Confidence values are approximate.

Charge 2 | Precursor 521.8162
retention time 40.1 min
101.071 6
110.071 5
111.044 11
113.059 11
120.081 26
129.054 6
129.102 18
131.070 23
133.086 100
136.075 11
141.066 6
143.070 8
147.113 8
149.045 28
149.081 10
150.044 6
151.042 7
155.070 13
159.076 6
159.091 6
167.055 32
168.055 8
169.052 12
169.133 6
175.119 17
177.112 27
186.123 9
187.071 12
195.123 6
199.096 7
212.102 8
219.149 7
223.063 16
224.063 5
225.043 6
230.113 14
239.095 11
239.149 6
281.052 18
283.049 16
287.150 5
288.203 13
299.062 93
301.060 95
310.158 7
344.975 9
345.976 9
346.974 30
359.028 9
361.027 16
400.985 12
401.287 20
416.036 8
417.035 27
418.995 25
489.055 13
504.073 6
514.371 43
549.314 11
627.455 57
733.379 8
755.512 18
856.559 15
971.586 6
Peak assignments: y1 +R at 175.119, y2 +L at 288.203, y3 +L at 401.287, y4 +L at 514.371, y5 +L at 627.455, y6 +Q at 755.512, y7 +T at 856.559, y8 +D at 971.586, b2 +AD at 187.071, a2 at 159.076, imm Q at 101.071
Proposed peptides:
- ADTQLLLLR [99%]
PTMs: none; Precursor mass error: -0.4 ppm; Bonds covered: 8 of 8; Protein: Protein cup (cup, Q9VMA3); Position in protein: 852-860; Species: Drosophila melanogaster; Measured neutral mass: 1041.618 Da; Order taken from the database: none

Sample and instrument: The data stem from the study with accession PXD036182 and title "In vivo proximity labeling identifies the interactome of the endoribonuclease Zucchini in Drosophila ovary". Sample origin: Drosophila melanogaster. Experimental condition: material: ovary; extract: streptavidin-enriched biotinylated peptides. The digest was prepared with trypsin. Spectra were acquired by HCD fragmentation; the instrument was Orbitrap Eclipse.